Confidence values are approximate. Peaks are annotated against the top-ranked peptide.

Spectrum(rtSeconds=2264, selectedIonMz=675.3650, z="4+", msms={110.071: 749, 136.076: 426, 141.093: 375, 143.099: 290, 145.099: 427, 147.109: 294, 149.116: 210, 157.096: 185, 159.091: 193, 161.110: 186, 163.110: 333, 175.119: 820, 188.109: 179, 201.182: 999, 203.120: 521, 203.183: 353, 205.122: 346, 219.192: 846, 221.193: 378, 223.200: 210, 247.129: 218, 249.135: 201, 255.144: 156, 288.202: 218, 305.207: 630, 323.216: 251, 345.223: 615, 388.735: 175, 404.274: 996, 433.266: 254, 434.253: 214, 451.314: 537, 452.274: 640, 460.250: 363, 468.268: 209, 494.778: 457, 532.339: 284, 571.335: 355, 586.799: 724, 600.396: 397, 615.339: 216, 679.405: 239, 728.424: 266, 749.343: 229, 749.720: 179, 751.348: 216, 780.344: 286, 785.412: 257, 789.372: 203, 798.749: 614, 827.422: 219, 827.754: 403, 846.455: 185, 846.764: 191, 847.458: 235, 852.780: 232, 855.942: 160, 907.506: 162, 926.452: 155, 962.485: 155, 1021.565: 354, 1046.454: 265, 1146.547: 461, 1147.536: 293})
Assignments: y1 at 175.119, y3 at 345.223, y4 at 460.250, y7 at 789.372, y12^2+ at 855.942, y17^3+ at 749.720, b1 at 452.274, b4^2+ at 388.735, b6^2+ at 494.778, b15^3+ at 785.412
Leading candidate: [iTRAQ8plex]-FPARPDNVK[iTRAQ8plex]FEDVDDVAR
Confidence: 0.80
Neutral mass: 2697.431 Da

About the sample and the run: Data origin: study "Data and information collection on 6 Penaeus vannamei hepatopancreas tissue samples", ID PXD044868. The biological material was derived from Penaeus vannamei. Sample details: material: hepatopancreas; treatment: white spot syndrome virus infection; time: 12 h post infection. Digestion was done with trypsin. Tandem mass spectra were obtained on Q Exactive HF.